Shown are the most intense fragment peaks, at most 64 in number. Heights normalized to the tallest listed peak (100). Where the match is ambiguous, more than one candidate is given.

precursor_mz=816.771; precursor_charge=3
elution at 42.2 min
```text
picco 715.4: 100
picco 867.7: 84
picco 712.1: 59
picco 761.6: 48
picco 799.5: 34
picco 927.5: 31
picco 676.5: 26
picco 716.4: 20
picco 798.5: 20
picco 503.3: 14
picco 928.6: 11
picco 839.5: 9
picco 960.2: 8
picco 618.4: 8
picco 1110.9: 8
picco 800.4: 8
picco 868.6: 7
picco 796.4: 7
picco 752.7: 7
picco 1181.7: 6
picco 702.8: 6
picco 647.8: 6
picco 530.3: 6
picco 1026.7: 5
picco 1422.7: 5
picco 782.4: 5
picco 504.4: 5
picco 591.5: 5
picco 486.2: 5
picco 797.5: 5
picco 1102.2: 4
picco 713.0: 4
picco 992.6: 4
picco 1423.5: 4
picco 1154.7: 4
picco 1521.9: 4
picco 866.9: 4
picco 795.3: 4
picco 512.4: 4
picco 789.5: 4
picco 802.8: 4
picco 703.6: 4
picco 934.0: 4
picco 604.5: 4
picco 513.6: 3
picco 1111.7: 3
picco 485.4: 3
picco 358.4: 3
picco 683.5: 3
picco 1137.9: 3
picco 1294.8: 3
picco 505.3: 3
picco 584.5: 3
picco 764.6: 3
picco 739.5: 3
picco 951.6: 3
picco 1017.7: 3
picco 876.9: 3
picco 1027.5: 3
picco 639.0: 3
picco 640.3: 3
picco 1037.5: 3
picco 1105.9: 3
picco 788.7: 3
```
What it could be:
1) ELTADPLVDQVIGAVIVPDQGE[Methyl]R - very likely, 85%
2) anything else - long shot, 15%
PTMs: methylation on E22
Elemental formula: C107H178N28O37
Calculated monoisotopic mass: 2447.2908 Da
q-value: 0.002
Protein: Galactofuranosyltransferase GlfT2 (glfT2, O53585)
Order taken from the database: E1-A4, P6-V8, D9-V11, I16-V17, G21-R23
Interpreted peaks: 715.4: y6, 867.7: b17++, 712.1: b14++, 761.6: b15++, 927.5: y8, 676.5: b13++, 716.4: y6 iso1, 503.3: y4, 928.6: y8 iso1, 839.5: b8, 960.2: y18++, 618.4: y5, 1181.7: b11, 530.3: b5, 1026.7: y9, 1422.7: b14, 504.4: y4 iso1, 591.5: b11++, 486.2: y4-NH3, 1154.7: y11, 1521.9: b15, 485.4: y4-H2O, 1294.8: b12, 1017.7: y19++, 1027.5: y9 iso1, 1037.5: b20++

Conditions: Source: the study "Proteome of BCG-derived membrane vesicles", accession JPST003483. Organism(s): Mycobacterium tuberculosis variant bovis BCG. Conditions of this sample: strain: BCG; material: membrane vesicles; extract: SDS-PAGE in-gel tryptic digest. The digestion used trypsin. Acquisition instrument: LTQ Orbitrap Velos Pro. Fragment tolerance: 0.5 m/z.